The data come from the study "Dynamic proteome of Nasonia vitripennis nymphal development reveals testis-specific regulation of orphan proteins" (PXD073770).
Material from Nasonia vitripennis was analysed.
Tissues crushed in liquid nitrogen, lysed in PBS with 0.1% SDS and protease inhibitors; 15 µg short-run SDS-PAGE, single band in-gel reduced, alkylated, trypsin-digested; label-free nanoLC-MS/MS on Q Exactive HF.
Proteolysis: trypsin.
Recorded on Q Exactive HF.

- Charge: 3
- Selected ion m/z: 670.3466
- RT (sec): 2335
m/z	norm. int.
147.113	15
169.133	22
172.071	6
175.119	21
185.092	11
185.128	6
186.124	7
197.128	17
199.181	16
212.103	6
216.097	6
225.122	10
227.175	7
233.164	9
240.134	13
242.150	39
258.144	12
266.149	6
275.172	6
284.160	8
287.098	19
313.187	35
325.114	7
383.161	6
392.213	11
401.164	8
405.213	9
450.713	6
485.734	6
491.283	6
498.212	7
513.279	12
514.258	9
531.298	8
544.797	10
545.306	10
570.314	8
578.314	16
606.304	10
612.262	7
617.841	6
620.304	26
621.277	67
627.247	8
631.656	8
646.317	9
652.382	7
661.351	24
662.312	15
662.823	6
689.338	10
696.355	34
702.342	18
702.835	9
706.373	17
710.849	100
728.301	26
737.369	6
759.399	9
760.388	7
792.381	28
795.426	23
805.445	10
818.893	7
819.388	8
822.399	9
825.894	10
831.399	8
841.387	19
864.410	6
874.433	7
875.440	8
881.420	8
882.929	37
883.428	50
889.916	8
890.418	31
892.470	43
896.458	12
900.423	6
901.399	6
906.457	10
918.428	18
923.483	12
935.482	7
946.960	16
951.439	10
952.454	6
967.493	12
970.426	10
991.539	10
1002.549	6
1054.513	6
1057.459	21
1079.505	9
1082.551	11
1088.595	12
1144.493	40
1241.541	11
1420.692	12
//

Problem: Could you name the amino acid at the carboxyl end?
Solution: Lysine, written K.

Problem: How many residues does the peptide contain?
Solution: Length: 18 residues.

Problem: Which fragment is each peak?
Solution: 147.113 y1 | 225.122 b2-NH3 | 242.150 b2 | 258.144 y2-NH3 | 266.149 y4^2+ | 275.172 y2 | 313.187 b3 | 513.279 y4-H2O | 514.258 y4-NH3 | 646.317 y5 | 702.342 y13-NH3^2+ | 710.849 y13^2+ | 759.399 y6 | 792.381 y14^2+ | 875.440 y16-H2O^2+ | 896.458 y7 | 967.493 y8 | 1420.692 y13

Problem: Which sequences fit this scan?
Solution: LQALYPGNNAAHIDQQQK
Probability: 99%
Not ruled out: none close
Likely interfering peptide: YGGKDVPNSPVSVQSVSTGK, 3+, precursor 669.34. Ions: 392.213 y4 | 491.283 y5 | 578.314 y6 | 620.304 b6 | 706.373 y7 | 805.445 y8 | 831.399 b8 | 892.470 y9 | 918.428 b9 | 991.539 y10 | 1088.595 y11